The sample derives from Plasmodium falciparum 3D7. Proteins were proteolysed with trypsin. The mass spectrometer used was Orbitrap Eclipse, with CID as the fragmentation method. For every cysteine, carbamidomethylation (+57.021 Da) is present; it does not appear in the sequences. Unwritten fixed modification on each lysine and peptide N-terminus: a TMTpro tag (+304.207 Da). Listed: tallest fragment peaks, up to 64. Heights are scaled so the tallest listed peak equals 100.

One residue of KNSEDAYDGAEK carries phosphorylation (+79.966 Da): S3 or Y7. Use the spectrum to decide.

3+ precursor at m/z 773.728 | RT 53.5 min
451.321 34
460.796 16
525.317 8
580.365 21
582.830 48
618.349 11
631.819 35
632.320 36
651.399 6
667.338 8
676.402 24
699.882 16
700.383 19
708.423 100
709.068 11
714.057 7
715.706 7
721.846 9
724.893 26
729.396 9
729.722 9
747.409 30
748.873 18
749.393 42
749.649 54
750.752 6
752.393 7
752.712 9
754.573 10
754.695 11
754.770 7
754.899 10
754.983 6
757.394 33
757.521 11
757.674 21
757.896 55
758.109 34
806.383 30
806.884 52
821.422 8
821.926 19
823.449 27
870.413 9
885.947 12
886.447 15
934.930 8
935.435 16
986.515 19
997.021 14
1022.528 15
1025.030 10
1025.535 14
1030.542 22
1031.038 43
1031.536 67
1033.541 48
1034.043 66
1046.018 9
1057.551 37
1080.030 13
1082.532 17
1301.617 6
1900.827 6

Placement on S3 fits b(5)(2+) at 631.819, y(6) at 986.515 and y(7) at 1057.551; placement on Y7 does not. The modified site is S3, giving KNS(ph)EDAYDGAEK.

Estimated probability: 0.99
Annotation: {"y(1)": 451.32, "b(3)-H3PO4(2+)": 460.80, "b(4)-H3PO4(2+)": 525.32, "y(2)": 580.37, "b(5)-H3PO4(2+)": 582.83, "b(6)-H3PO4(2+)": 618.35, "b(5)(2+)": 631.82, "b(5)(2+)+i": 632.32, "y(3)": 651.40, "b(6)(2+)": 667.34, "b(7)-H3PO4(2+)": 699.88, "b(7)-H3PO4(2+)+i": 700.38, "y(4)": 708.42, "b(7)(2+)": 748.87, "b(8)-H3PO4(2+)": 757.39, "b(8)-H3PO4(2+)+i": 757.90, "b(8)(2+)": 806.38, "b(8)(2+)+i": 806.88, "b(10)-H3PO4(2+)": 821.42, "y(5)": 823.45, "b(10)(2+)": 870.41, "b(11)-H3PO4(2+)": 885.95, "b(11)-H3PO4(2+)+i": 886.45, "b(11)(2+)": 934.93, "b(11)(2+)+i": 935.44, "y(6)": 986.52, "y(7)": 1057.55, "y(9)": 1301.62}